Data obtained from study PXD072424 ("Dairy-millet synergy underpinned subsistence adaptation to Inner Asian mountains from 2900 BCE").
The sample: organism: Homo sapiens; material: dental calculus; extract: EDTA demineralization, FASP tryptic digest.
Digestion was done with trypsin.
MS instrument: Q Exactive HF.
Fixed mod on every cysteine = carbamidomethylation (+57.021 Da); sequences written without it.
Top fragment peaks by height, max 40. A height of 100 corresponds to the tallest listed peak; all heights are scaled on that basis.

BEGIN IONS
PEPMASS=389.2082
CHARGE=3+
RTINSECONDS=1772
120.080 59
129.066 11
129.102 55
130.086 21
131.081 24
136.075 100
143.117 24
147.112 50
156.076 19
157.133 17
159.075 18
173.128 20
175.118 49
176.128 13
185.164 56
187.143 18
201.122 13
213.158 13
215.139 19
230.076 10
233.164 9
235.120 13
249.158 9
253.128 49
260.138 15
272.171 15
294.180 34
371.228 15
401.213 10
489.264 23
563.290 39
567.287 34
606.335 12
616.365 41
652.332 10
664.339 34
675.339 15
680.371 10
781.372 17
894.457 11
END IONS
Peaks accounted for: 147.112 -> y1; 567.287 -> y5; 680.371 -> y6; 894.457 -> y8; 201.122 -> b2; 129.102 -> y1-H2O; 130.086 -> y1-NH3; 173.128 -> a2; 120.080 -> F immonium
Candidate: LSADVIN(+0.98)FSAK [95%]
Formula: C52H84N12O18 | Share of listed intensity explained: 27% | Bond coverage: 5 of 10 | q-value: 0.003 | Observed mass: 1164.603 Da | Stretches of unproven order: L1-S2, D4-V5, N7-A10